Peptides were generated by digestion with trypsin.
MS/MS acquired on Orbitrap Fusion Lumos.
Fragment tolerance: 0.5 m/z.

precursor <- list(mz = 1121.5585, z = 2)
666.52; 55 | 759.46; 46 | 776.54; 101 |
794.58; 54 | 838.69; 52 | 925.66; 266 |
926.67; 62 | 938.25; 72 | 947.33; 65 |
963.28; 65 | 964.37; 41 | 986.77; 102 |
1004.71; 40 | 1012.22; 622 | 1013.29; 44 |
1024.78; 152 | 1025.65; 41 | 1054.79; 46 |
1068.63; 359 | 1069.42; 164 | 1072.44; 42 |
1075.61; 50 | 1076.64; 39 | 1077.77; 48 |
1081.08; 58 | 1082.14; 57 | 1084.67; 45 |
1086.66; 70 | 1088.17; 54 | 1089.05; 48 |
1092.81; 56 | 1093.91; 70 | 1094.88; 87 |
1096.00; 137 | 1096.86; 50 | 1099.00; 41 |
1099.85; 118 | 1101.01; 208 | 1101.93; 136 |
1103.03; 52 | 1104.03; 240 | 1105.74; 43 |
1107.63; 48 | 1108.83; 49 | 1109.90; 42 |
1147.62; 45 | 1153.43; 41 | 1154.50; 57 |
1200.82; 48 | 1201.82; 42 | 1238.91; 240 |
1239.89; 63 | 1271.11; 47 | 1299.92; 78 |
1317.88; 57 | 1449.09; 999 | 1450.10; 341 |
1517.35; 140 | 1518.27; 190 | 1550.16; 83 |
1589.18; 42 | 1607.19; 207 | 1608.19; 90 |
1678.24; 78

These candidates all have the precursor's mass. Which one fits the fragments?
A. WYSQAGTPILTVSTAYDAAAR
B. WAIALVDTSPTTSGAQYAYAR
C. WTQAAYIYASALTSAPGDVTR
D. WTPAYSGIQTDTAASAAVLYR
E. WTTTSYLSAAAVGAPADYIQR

Option: A; peptide: WYSQAGTPILTVSTAYDAAAR. In terms of matched b and y ions, the counts are 13 for A, 4 for B, 1 for C, 3 for D and 2 for E.

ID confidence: firm
Annotated peaks: 666.52 (y6) | 776.54 (b7-H2O) | 794.58 (b7) | 838.69 (y8) | 925.66 (y9) | 926.67 (y9 13C) | 947.33 (y19 2+) | 986.77 (b9-H2O) | 1004.71 (b9) | 1024.78 (y10) | 1025.65 (y10 13C) | 1099.85 (b10-H2O) | 1101.01 (b10-NH3) | 1101.93 (b10-NH3 13C) | 1108.83 (y11-NH3) | 1109.90 (y11-NH3 13C) | 1200.82 (b11-H2O) | 1238.91 (y12) | 1239.89 (y12 13C) | 1299.92 (b12-H2O) | 1317.88 (b12) | 1449.09 (y14) | 1450.10 (y14 13C) | 1550.16 (y15) | 1589.18 (y16-H2O) | 1607.19 (y16) | 1608.19 (y16 13C) | 1678.24 (y17)